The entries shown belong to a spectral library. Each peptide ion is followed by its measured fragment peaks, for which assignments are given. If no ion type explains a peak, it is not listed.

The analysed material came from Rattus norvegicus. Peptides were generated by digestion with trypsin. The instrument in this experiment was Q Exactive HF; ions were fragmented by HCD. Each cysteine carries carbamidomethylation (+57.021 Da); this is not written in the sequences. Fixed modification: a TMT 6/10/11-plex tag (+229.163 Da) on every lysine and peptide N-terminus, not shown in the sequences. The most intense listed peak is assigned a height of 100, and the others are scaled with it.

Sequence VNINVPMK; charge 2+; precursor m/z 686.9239
m/z=230.171; relInt=100; label=tag ion
m/z=301.244; relInt=22; label=a1
m/z=329.239; relInt=36; label=b1
m/z=376.276; relInt=68; label=y1
m/z=443.282; relInt=25; label=b2
m/z=507.314; relInt=4; label=y2
m/z=528.369; relInt=10; label=a3
m/z=539.340; relInt=11; label=b3-17
m/z=556.367; relInt=19; label=b3
m/z=604.370; relInt=95; label=y3
m/z=670.411; relInt=42; label=b4
m/z=703.444; relInt=14; label=y4
m/z=741.487; relInt=12; label=a5
m/z=769.479; relInt=43; label=b5
m/z=817.485; relInt=20; label=y5
m/z=930.572; relInt=7; label=y6
m/z=1044.612; relInt=18; label=y7
Confidence in the match: 0.99

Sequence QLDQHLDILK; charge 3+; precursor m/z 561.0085
m/z=101.071; relInt=6; label=Imm-Q
m/z=110.072; relInt=89; label=Imm-H
m/z=230.171; relInt=37; label=tag ion
m/z=358.227; relInt=6; label=b1
m/z=376.276; relInt=100; label=y1
m/z=426.233; relInt=15; label=b5^2+
m/z=471.312; relInt=3; label=b2
m/z=489.360; relInt=29; label=y2
m/z=540.286; relInt=23; label=b7^2+
m/z=586.342; relInt=30; label=b3
m/z=596.831; relInt=3; label=b8^2+
m/z=602.443; relInt=14; label=y3
m/z=714.402; relInt=36; label=b4
m/z=717.475; relInt=31; label=y4
m/z=830.557; relInt=13; label=y5
m/z=851.449; relInt=6; label=b5
Confidence in the match: 0.99